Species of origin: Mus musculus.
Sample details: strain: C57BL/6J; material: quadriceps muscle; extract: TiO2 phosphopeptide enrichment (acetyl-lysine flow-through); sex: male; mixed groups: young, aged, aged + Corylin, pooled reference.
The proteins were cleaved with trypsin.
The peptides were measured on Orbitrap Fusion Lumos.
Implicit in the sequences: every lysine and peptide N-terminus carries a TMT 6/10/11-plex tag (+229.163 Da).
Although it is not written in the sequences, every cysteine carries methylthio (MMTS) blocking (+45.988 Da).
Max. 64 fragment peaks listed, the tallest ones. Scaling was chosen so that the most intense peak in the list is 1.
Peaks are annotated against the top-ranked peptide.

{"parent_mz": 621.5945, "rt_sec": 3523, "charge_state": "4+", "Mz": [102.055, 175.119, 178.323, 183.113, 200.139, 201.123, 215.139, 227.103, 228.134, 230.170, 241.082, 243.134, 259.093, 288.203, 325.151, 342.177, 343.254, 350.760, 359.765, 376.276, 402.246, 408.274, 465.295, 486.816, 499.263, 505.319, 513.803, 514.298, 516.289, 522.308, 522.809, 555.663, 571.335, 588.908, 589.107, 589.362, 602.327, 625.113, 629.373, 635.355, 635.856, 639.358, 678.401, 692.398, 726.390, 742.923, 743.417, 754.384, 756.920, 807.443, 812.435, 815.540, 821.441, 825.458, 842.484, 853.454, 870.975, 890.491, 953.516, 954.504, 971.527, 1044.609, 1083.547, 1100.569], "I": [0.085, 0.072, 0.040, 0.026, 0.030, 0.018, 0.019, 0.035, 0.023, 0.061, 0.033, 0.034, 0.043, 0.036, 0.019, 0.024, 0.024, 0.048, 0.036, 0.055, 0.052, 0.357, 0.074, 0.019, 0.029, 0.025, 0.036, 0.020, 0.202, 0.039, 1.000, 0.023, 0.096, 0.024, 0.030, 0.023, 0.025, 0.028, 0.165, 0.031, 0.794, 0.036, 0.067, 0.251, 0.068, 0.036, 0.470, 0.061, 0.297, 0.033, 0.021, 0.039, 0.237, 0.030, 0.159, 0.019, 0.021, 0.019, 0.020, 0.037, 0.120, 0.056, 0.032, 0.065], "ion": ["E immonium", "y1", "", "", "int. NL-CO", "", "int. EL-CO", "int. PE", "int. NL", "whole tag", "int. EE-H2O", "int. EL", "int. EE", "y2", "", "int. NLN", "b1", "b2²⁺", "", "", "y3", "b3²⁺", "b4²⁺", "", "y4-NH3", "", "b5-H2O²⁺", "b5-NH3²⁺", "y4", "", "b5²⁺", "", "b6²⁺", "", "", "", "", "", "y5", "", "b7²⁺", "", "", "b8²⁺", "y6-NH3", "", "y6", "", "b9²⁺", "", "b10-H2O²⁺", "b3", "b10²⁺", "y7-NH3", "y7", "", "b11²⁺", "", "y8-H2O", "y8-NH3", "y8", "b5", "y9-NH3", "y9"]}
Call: IKN[Deamidated]NDPELEEVNLNNIR (prob. 98%)
Modifications: deamidation on N3
Calculated monoisotopic mass: 2482.3433 Da
Error: +2.2 ppm
Share of listed intensity explained: 88%
Bonds covered: 16 of 16
Protein: Tropomodulin-1 (Tmod1, P49813)
Order not shown by the fragments: none